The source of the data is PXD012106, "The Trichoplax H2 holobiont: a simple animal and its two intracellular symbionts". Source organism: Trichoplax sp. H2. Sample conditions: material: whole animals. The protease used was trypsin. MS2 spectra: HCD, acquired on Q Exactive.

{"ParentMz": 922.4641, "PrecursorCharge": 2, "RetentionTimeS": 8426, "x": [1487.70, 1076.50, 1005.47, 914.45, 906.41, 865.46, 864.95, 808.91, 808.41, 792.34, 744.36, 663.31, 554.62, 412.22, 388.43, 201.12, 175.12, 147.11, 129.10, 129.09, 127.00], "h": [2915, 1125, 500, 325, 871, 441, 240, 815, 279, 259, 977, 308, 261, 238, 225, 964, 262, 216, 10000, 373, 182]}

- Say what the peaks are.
  129.10,y1-H2O+
147.11,y1+
201.12,a2+
412.22,internal-PSNI
663.31,y5+
744.36,y13++
792.34,y6+
808.41,y14++
864.95,y15++
906.41,y7+
1005.47,y8+
1076.50,y9+
1487.70,y13+

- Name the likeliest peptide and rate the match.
  DLKPSNIAVNENC[+57.0215]ELK (prob. 99%)

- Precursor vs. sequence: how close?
  Error in ppm: -0.5 (calculated m/z 922.4646).

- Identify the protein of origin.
  mitogen-activated protein kinase (TRIADDRAFT_50163, B3RUV0, Trichoplax adhaerens), residues 153 to 168.

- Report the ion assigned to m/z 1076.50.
  m/z: 1076.50 | Ion: y9+ | Description: the last 9 residues (AVNENCELK), charge 1+

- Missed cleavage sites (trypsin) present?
  No, none.